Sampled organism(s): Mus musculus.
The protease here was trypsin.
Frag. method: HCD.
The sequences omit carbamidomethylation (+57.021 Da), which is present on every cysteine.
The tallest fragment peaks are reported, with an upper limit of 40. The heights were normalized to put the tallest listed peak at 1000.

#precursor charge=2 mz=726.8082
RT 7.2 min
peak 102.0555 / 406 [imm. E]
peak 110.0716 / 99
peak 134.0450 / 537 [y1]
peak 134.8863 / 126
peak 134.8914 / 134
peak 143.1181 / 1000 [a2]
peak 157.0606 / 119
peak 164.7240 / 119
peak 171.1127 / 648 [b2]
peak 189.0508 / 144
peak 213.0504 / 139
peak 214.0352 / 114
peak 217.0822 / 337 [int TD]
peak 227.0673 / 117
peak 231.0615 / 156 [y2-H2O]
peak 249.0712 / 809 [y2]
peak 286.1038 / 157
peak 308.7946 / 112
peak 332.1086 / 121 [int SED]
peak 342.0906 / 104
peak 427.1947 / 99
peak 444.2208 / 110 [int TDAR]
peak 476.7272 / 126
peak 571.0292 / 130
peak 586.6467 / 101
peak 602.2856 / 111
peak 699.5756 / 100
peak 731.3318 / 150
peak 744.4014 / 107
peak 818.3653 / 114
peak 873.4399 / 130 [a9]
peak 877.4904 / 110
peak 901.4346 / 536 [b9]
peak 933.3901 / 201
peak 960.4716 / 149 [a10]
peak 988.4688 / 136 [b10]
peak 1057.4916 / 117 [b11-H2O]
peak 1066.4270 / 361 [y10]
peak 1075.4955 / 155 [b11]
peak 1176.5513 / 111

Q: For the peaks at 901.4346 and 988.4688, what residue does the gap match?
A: They sit 87.0342 apart, and that matches serine (S) (residue mass 87.0320).

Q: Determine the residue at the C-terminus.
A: Aspartate, D.

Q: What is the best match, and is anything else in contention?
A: VATDARSAESSEDD 0.99

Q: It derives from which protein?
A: NKAP domain containing 1 (Nkapd1, E9PUQ3), residues 279 to 292.